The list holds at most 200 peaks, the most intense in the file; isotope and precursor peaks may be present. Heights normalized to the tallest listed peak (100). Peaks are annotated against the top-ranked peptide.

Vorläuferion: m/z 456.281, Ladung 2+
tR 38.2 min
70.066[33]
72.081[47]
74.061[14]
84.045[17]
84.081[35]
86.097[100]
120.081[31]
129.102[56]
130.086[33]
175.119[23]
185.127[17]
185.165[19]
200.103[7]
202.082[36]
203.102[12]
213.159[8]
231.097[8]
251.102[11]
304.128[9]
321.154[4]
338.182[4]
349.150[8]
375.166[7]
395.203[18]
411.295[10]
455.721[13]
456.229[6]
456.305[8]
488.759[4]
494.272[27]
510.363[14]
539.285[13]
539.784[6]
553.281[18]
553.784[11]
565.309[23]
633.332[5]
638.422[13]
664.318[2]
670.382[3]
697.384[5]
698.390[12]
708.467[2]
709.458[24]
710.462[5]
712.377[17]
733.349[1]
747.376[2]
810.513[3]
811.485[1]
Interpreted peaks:
  185.127 y1
  411.295 y3
  510.363 y4
  638.422 y5
  709.458 y6
  810.513 y7
  203.102 b2
  74.061 a1
  72.081 imm. V
  84.045 imm. Q-17
  86.097 imm. L/I
  710.462 y6 13C
Proposed sequence: TTAQVLIR(+10)
P(correct): 0.99
Share of listed intensity explained: 34% | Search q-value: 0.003 | From protein: Aldo-keto reductase family 1 member B1 (Akr1b1, P45376) | Protein positions: 244-251 | Species: Mus musculus | Neutral mass: 910.547 Da

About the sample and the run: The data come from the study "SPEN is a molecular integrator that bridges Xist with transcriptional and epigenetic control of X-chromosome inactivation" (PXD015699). Species: Mus musculus. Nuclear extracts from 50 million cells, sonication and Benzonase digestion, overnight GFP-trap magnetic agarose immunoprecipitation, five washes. Digested with trypsin. MS2 spectra: HCD, acquired on Q Exactive HF-X.